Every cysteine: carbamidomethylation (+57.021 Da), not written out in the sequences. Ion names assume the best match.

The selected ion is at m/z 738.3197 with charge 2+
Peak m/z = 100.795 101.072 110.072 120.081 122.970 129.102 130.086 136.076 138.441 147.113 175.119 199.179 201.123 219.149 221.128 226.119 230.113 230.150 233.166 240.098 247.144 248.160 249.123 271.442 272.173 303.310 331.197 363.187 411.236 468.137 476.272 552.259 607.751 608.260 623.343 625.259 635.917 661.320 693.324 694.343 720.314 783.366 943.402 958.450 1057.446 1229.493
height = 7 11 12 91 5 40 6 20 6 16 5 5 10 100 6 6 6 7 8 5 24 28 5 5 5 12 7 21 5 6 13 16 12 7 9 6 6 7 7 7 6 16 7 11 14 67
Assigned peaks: 147.113 y1 +K, 248.160 y2 +T, 363.187 y3 +D, 476.272 y4 +I, 623.343 y5 +F, 783.366 y6 +C, 943.402 y7 +C, 1057.446 y8 +N, 1229.493 y10 +GD, 247.144 b2 +FV, 129.102 y1-H2O, 130.086 y1-NH3, 230.150 y2-H2O, 219.149 a2, 468.137 internal CCF, 120.081 imm(F)
Candidate: FVGDNCCFIDTK 99%
Calculated mass: 1474.6221 Da
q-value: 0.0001

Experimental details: Proteolytic enzyme: trypsin. Fragmented using HCD.